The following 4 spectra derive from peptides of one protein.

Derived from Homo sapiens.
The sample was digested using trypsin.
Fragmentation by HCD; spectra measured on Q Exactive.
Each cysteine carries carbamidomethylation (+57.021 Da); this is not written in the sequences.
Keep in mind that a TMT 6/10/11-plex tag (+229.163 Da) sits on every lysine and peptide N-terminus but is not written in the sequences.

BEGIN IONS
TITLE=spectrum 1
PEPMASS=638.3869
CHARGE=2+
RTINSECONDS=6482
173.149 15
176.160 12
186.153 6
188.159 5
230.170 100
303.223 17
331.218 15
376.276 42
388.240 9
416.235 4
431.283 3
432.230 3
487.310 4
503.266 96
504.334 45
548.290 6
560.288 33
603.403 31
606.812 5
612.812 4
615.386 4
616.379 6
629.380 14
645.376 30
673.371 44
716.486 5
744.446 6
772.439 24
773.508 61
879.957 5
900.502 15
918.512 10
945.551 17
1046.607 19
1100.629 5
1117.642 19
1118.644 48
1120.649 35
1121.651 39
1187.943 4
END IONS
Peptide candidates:
1) TGDGIVQK (99%)
Labelled peaks:
y1: 376.276
y2: 504.334
y3: 603.403
y4: 716.486
y5: 773.508
y7: 945.551
b1: 331.218
b2: 388.240
b3: 503.266
b4: 560.288
b5: 673.371
b6: 772.439
b7: 900.502
y2-NH3: 487.310
a1: 303.223
a5: 645.376
a6: 744.446
precursor-H2O^2: 629.380
intact tag: 230.170

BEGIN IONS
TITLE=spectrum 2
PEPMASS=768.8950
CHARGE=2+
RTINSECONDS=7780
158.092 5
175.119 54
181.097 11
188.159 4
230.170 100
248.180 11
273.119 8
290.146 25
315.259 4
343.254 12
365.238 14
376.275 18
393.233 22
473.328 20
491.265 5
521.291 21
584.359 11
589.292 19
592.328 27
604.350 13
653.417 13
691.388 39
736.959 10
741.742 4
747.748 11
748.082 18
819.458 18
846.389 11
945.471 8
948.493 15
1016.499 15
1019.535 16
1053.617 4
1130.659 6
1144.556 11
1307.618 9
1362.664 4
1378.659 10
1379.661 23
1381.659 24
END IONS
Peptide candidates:
1) YQAVQEAVEDR (99%)
Labelled peaks:
y1: 175.119
y2: 290.146
y5: 589.292
y7: 846.389
y8: 945.471
y9: 1016.499
y10: 1144.556
b1: 393.233
b2: 521.291
b3: 592.328
b5: 819.458
b6: 948.493
b7: 1019.535
b10: 1362.664
y1-NH3: 158.092
y2-NH3: 273.119
a1: 365.238
intact tag: 230.170

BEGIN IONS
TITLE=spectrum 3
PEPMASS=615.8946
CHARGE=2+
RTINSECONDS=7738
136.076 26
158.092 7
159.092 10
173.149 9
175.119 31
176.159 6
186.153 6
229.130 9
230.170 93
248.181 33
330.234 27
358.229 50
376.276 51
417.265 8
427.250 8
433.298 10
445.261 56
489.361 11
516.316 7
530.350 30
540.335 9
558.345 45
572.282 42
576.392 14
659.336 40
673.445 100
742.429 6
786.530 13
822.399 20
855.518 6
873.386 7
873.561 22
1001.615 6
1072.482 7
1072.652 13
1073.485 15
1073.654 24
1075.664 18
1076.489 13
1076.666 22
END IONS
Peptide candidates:
1) QSLPSLK (99%)
Labelled peaks:
y1: 376.276
y2: 489.361
y3: 576.392
y4: 673.445
y5: 786.530
y6: 873.561
b1: 358.229
b2: 445.261
b3: 558.345
b5: 742.429
b6: 855.518
b2-H2O: 427.250
b3-H2O: 540.335
a1: 330.234
a2: 417.265
a3: 530.350
intact tag: 230.170
Probable second peptide in the scan: QWDYYAR, 2+, precursor 615.81. Ions: y1 175.119, y4 572.282, b3 659.336, b4 822.399, y6 873.386

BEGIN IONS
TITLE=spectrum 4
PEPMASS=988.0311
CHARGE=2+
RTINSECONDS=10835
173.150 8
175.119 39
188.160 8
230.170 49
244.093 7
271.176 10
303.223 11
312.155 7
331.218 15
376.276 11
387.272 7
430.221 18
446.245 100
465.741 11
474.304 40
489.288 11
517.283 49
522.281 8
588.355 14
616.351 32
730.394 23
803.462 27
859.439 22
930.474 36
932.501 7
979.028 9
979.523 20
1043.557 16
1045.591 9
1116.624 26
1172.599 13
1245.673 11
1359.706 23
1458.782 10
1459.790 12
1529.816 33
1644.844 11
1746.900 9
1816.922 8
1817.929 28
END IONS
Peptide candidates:
1) TDAVNEALESLESVLR (99%)
Labelled peaks:
y1: 175.119
y3: 387.272
y4: 474.304
y7: 803.462
y8: 932.501
y9: 1045.591
y10: 1116.624
y11: 1245.673
y12: 1359.706
y13: 1458.782
y14: 1529.816
y15: 1644.844
b1: 331.218
b2: 446.245
b3: 517.283
b4: 616.351
b5: 730.394
b6: 859.439
b7: 930.474
b8: 1043.557
b9: 1172.599
y2-NH3: 271.176
a1: 303.223
a3: 489.288
a4: 588.355
precursor-H2O^2: 979.028
precursor-NH3^2: 979.523
int. NE: 244.093
intact tag: 230.170
y13 iso1: 1459.790

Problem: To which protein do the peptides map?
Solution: Utrophin (UTRN, P46939).